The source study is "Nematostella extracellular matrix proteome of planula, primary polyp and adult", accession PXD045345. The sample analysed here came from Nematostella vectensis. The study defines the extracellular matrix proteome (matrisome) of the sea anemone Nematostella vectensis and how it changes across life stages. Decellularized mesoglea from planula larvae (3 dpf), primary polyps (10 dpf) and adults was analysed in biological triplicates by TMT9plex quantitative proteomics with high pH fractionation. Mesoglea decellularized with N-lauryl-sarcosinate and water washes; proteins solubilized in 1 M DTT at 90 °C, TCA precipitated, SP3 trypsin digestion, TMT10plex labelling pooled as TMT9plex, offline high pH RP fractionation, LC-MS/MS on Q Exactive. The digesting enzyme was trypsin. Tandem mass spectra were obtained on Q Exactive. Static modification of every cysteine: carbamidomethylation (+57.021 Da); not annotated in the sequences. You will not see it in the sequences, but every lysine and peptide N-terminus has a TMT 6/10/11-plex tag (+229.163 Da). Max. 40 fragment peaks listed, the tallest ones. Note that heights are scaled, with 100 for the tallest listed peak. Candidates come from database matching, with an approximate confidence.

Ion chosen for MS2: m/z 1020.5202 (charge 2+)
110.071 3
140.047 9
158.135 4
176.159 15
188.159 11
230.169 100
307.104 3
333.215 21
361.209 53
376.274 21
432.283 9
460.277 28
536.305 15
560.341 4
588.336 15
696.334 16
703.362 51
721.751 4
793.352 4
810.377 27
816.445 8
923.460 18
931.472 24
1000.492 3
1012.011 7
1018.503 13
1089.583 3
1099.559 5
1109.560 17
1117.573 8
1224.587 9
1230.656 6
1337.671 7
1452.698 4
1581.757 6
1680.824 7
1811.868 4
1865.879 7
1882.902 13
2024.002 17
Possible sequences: {"MVQDIDSVINCCK": "99%"}
Precursor error: +0.1 ppm; Bond coverage: 12 of 12; From protein: Glutathione peroxidase (NEMVEDRAFT_v1g238222, A7RH41); Residues: 181-193; Organism: Nematostella vectensis; Observed mass: 2039.026 Da
Annotation: intact tag = 230.17, a1 = 333.22, b1 = 361.21, y1 = 376.27, a2 = 432.28, b2 = 460.28, y2 = 536.31, a3 = 560.34, b3 = 588.34, y3 = 696.33, b4 = 703.36, y4-NH3 = 793.35, y4 = 810.38, b5 = 816.45, y5 = 923.46, b6 = 931.47, b7-H2O = 1000.49, prec-NH3 2+ = 1012.01, b7 = 1018.50, a8 = 1089.58, b8-H2O = 1099.56, y7 = 1109.56, b8 = 1117.57, y8 = 1224.59, b9 = 1230.66, y9 = 1337.67, y10 = 1452.70